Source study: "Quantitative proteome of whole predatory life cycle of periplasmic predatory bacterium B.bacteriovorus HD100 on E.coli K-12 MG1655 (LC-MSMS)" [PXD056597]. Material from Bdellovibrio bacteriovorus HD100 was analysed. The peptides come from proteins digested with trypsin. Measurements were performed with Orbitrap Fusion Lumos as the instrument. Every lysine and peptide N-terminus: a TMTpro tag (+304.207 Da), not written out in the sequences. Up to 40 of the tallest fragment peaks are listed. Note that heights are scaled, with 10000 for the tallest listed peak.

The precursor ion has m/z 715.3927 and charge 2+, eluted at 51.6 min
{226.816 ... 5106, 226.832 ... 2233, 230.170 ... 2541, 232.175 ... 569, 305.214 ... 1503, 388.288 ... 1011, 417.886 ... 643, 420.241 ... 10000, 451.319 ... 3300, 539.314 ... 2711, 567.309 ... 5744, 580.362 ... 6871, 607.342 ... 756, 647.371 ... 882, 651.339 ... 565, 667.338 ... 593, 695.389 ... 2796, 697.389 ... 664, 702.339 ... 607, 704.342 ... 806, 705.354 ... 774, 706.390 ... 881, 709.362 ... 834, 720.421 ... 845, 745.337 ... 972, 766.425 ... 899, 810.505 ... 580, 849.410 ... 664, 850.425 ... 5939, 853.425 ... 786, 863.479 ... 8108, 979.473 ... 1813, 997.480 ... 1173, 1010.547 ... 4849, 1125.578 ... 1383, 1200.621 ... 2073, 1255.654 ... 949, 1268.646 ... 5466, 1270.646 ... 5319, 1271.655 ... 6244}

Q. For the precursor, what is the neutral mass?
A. Applying (m/z − 1.00728) × 2 yields 1428.771 Da.

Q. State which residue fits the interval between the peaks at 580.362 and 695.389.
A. Difference 115.027, in line with aspartate (D) (residue mass 115.027).

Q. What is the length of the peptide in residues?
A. The peptide is 7 residues long.

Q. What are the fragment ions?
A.
  451.319 y1
  580.362 y2
  695.389 y3
  766.425 y4
  863.479 y5
  1010.547 y6
  420.241 b1
  567.309 b2
  850.425 b5
  979.473 b6
  539.314 a2
  706.390 prec-H2O^2
  305.214 tag ion

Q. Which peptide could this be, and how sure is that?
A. DFPADEK, 99%